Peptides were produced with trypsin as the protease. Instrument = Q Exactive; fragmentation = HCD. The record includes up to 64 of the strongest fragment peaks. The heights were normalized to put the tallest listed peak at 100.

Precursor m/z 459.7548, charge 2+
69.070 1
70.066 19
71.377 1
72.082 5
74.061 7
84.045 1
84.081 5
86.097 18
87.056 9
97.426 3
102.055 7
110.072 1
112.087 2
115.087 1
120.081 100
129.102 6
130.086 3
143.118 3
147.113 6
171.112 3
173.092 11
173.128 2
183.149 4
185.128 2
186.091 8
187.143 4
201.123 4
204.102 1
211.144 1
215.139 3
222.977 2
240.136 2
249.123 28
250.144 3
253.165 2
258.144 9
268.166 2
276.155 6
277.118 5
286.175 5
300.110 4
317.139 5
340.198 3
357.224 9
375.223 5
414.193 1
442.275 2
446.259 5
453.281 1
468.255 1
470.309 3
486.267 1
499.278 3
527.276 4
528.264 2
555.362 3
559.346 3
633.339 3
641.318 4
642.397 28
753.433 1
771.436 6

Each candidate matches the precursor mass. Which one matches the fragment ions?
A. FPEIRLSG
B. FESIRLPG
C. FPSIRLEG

B, FESIRLPG. Tally of matched b and y ions: 2 for A, 8 for B and 1 for C.

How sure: 99%
Annotation:
70.066: imm. P
84.045: imm. E-H2O
86.097: imm. L/I
102.055: imm. E
112.087: imm. R-NH3
120.081: imm. F
173.092: y2+
173.128: int SI-CO
183.149: int LP-CO
201.123: int SI
211.144: int LP
249.123: a2+
268.166: y3-H2O+
277.118: b2+
286.175: y3+
357.224: int SIR
442.275: y4+
470.309: int SIRL
486.267: int ESIR
555.362: y5+
633.339: b5+
642.397: y6+
753.433: y7-H2O+
771.436: y7+